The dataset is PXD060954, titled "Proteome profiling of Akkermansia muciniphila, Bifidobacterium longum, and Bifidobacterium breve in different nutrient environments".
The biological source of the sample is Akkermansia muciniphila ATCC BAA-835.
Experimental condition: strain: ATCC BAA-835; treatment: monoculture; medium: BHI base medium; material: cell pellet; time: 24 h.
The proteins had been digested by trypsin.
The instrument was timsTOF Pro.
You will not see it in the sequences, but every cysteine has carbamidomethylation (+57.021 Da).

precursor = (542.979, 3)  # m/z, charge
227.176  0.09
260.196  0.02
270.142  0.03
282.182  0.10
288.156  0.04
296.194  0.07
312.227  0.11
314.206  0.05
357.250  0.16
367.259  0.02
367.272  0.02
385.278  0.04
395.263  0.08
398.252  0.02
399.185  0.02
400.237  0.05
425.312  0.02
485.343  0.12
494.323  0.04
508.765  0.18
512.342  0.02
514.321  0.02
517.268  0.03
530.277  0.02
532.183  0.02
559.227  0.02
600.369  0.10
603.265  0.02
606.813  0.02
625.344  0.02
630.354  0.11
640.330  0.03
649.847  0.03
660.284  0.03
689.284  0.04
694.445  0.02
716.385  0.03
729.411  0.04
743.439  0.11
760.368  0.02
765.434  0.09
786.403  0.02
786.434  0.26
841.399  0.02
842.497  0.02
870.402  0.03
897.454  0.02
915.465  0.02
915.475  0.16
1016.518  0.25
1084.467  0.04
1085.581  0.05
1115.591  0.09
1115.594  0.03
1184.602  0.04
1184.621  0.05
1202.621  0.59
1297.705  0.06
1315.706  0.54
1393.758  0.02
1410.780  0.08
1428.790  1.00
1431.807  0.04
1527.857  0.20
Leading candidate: VVLLSVTEGEDKPLK
Est. probability: 0.99
Elemental formula: C73H127N17O24 | Calculated monoisotopic mass: 1625.9240 Da | Intensity explained: 75% | Bond coverage: 13 of 14 | From protein: Hydrogenase accessory protein HypB (Amuc_1398, B2UKU9) | Species: Akkermansia muciniphila | Observed mass: 1625.915 Da | Order taken from the database: L14-K15
Peaks accounted for:
260.196  y2 +LK
357.250  y3 +P
485.343  y4 +K
600.369  y5 +D
729.411  y6 +E
786.434  y7 +G
915.475  y8 +E
1016.518  y9 +T
508.765  y9++
1115.594  y10 +V
1202.621  y11 +S
1315.706  y12 +L
1428.790  y13 +L
1527.857  y14 +V
312.227  b3 +VVL
425.312  b4 +L
512.342  b5 +S
1184.621  y11-H2O
1297.705  y12-H2O
649.847  y12-NH3++
1410.780  y13-H2O
694.445  b7-H2O
227.176  int(LL)
270.142  int(SVT-H2O)
288.156  int(SVT)
296.194  int(LLS-H2O)
314.206  int(LLS)